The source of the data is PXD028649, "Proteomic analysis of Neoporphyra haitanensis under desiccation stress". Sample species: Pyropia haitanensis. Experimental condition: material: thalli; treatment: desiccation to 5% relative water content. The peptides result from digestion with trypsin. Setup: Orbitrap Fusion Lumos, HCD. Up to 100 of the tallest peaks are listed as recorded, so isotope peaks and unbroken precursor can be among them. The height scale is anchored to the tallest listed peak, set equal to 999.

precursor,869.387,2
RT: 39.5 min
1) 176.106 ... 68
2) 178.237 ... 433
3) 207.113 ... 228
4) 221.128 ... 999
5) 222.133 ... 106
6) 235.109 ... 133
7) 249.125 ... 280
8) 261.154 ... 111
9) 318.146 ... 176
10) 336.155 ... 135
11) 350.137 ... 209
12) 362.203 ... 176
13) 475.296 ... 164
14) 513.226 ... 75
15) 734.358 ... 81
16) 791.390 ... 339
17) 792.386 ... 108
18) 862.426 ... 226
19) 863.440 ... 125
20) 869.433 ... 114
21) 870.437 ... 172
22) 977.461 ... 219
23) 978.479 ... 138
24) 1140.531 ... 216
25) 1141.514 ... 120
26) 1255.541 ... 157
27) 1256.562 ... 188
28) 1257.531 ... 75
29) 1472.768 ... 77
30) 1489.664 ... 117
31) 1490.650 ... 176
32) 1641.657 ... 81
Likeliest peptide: TFSYDYDAGAGDLTNK - 90%
Matched intensity: 41%
From protein: Uncharacterized protein (I4F81_005478, A0ACC3BZK3)
Observed mass: 1736.759 Da
Order not fixed by the main ion series: T1-F2, Y4-D12, N15-K16
Identified fragments:
- 261.15: y2
- 362.20: y3
- 475.30: y4
- 1489.66: y14
- 249.13: b2
- 336.16: b3
- 318.15: b3-H2O
- 221.13: a2
- 350.14: internal YDA
- 222.13: a2 iso1